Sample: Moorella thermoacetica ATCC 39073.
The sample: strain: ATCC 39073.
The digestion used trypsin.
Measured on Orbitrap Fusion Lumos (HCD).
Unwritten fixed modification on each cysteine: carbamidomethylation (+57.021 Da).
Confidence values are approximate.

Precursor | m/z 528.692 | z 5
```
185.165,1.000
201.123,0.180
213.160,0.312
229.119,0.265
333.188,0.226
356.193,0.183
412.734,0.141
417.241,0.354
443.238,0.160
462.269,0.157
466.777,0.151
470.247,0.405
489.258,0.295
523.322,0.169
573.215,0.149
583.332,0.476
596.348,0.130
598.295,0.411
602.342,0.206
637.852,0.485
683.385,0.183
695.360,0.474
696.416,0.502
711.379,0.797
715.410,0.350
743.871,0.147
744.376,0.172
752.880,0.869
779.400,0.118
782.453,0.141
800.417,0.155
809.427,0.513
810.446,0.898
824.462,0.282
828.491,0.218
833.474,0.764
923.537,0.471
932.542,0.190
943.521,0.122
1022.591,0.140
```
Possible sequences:
#1 VLDTRPQLVIDDGGDLVHLLHTGR 99%
Modified residues: none
Formula: C115H191N35O36
Calculated mass: 2638.4191 Da
Share of listed intensity explained: 72%
Bond coverage: 14 of 23
Observed mass: 2638.424 Da
Order taken from the database: V1-L2, D3-Q7, G13-D15, T22-R24
Identified fragments: a2 (185.165); LD-CO internal (201.123); b2 (213.160); LD internal (229.119); y3 (333.188); y7++ (417.241); b8++ (462.269); y8++ (466.777); y4 (470.247); y9++ (523.322); y5 (583.332); y12++ (637.852); y13++ (695.360); y6 (696.416); y14-H2O++ (743.871); y14-H2O++ 13C (744.376); y14++ (752.880); a7 (782.453); y15-H2O++ (800.417); y15++ (809.427); b7 (810.446); y7 (833.474); b8 (923.537); y8 (932.542); b9 (1022.591)